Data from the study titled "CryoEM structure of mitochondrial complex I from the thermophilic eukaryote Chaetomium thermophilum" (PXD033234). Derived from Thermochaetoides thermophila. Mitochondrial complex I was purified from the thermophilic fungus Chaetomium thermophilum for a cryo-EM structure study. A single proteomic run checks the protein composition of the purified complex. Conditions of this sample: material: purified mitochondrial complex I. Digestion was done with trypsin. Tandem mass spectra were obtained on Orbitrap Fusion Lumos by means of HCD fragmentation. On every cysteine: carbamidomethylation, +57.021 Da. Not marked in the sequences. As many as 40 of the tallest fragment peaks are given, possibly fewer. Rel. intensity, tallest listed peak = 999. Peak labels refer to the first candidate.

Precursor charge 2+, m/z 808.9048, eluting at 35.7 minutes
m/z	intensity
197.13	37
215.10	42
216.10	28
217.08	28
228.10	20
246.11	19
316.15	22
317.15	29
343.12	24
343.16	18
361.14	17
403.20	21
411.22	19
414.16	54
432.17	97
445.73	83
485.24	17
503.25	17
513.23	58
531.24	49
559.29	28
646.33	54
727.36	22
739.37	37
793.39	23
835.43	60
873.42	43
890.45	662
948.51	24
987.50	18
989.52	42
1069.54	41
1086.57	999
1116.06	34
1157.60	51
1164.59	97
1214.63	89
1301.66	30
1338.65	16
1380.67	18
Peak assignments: y10 = 1086.57; y8 = 890.45; y8++ = 445.73; b6-H2O = 513.23; y6 = 646.33; y11 = 1157.60; b6 = 531.24; y8-NH3 = 873.42; b2 = 215.10; y9 = 989.52; y10-NH3 = 1069.54; internal-PV = 197.13; y13 = 1301.66; internal-TSGA = 317.15; internal-SGA = 216.10; internal-DT = 217.08; y5 = 559.29; y7 = 793.39; b3 = 316.15; b8 = 727.36; y3 = 403.20; internal-TSG-H2O = 228.10; internal-TSG = 246.11; internal-DTSG = 361.14; a6 = 503.25
Proposed sequence: VDTSGAPVPFSGVNNR
Estimated probability: 99%
Other possibilities: none close
Molecular formula: C69H109N21O24
Theoretical neutral mass: 1615.7954 Da
Precursor error: -0.2 ppm
Protein: Lon protease homolog 2, peroxisomal (CTHT_0033370, G0S5R7)
Organism: Chaetomium thermophilum
Measured neutral mass: 1615.795 Da
Order taken from the database: V1-D2, S4-G5, G12-V13, N14-R16